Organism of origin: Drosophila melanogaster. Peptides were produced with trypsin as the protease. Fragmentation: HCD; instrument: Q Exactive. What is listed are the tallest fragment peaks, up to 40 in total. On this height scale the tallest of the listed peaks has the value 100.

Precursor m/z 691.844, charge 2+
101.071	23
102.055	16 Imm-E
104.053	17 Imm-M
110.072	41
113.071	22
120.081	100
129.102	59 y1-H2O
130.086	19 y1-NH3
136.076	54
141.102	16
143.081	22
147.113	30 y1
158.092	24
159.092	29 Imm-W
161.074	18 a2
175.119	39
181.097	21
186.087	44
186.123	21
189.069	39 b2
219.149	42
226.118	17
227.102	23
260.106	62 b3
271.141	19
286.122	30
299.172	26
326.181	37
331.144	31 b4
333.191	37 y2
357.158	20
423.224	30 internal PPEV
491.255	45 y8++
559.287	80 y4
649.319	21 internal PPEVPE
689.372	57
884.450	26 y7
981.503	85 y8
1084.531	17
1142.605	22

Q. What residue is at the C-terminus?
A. It is lysine (K).

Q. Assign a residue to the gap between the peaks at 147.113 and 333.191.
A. The spacing comes out at 186.078. That corresponds to tryptophan (W), residue mass 186.079.

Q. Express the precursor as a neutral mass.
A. 1381.673 Da, the result of (m/z minus 1.00728) times 2.

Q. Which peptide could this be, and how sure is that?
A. GMAAAPPEVPEWK (confident, 99%)

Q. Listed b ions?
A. b2, b3 and b4.

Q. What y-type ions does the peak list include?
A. y1, y2, y4, y7 and y8.

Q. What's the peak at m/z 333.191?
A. The m/z 333.191 peak is y2, meaning the last 2 residues (WK), charge 1+.